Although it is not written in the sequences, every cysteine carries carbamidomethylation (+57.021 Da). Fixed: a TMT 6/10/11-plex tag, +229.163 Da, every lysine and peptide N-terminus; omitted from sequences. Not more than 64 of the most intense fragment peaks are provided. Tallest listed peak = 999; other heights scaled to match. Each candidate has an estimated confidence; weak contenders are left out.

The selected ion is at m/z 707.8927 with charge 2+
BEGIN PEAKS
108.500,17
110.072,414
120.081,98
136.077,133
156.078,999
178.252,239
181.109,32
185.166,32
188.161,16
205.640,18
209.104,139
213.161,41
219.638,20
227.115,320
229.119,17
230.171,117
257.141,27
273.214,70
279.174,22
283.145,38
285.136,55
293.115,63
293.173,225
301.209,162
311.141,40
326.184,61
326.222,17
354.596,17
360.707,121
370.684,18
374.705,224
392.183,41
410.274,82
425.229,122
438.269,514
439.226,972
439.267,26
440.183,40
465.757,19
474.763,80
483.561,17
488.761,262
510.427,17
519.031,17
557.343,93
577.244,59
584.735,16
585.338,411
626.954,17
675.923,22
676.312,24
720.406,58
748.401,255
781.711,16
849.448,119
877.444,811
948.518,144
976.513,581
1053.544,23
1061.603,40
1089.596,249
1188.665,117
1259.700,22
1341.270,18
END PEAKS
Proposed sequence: AHFYEVIVAH, probability 99%
PTMs: only the fixed ones
Monoisotopic mass: 1413.7608 Da
Mass error: +7.1 ppm
Explained intensity: 85%
Backbone bonds with an ion: 9 of 9
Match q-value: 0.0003
Protein match: Bifunctional purine biosynthesis protein PurH (purH, B8FP05)
Protein positions: 328-337
Species: Desulfitobacterium hafniense
Order taken from the database: none
Ions assigned: Imm-H = 110.072; Imm-F = 120.081; Imm-Y = 136.077; y1 = 156.078; int VI-CO = 185.166; y2-H2O = 209.104; int VI = 213.161; y2 = 227.115; int EV = 229.119; cleaved tag = 230.171; int HF-CO = 257.141; a1 = 273.214; int FY-CO = 283.145; int HF = 285.136; int YE = 293.115; b1 = 301.209; int FY = 311.141; y3 = 326.184; int YEV = 392.183; a2 = 410.274; b2 = 438.269; b5++ = 439.226; y4 = 439.267; int FYE = 440.183; b6++ = 488.761; a3 = 557.343; int HFYE = 577.244; b3 = 585.338; a4 = 720.406; b4 = 748.401; a5 = 849.448; b5 = 877.444; a6 = 948.518; b6 = 976.513; a7 = 1061.603; b7 = 1089.596; b8 = 1188.665; b9 = 1259.700

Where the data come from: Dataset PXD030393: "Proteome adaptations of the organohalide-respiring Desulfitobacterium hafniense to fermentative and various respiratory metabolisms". The biological source of the sample is Desulfitobacterium hafniense DCB-2. Sample conditions: strain: DCB-2; material: cells; extract: OFF-Gel peptide fraction; fraction: 08. Proteins were proteolysed with trypsin. The mass spectrometer used was Orbitrap Fusion Lumos, with HCD as the fragmentation method.